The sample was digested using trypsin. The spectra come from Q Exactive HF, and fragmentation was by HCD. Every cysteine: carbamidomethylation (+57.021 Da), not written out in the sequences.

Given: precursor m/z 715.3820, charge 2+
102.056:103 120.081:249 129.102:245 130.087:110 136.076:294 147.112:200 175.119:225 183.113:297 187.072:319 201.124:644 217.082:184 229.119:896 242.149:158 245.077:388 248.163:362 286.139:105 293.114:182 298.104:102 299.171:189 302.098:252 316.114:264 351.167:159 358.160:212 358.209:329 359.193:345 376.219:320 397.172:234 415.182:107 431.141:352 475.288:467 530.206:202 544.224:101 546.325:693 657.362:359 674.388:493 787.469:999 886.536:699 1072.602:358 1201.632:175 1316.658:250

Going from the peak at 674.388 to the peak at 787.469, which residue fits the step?
The residue mass of leucine or isoleucine (L/I) is 113.084, which matches the gap of 113.081.

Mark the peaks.
147.112 is y(1) | 248.163 is y(2) | 376.219 is y(3) | 475.288 is y(4) | 546.325 is y(5) | 674.388 is y(6) | 787.469 is y(7) | 886.536 is y(8) | 1072.602 is y(10) | 1201.632 is y(11) | 1316.658 is y(12) | 229.119 is b(2) | 358.160 is b(3) | 415.182 is b(4) | 544.224 is b(5) | 129.102 is y(1)-H2O | 130.087 is y(1)-NH3 | 358.209 is y(3)-H2O | 359.193 is y(3)-NH3 | 657.362 is y(6)-NH3 | 397.172 is b(4)-H2O | 201.124 is a(2) | 187.072 is internal-EG | 217.082 is internal-DE-CO | 242.149 is internal-LQ | 245.077 is internal-DE | 286.139 is internal-GEV | 298.104 is internal-EGE-H2O | 299.171 is internal-QAV | 302.098 is internal-DEG | 316.114 is internal-EGE | 431.141 is internal-DEGE | 102.056 is Imm-E

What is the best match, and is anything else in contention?
IDEGEVLQAVQTK
Match confidence: 99%
Also possible: -

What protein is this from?
GS1 protein (SMACR_03751, A0A8S8ZME0), residues 359 to 371.

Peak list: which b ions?
b2, b3, b4 and b5.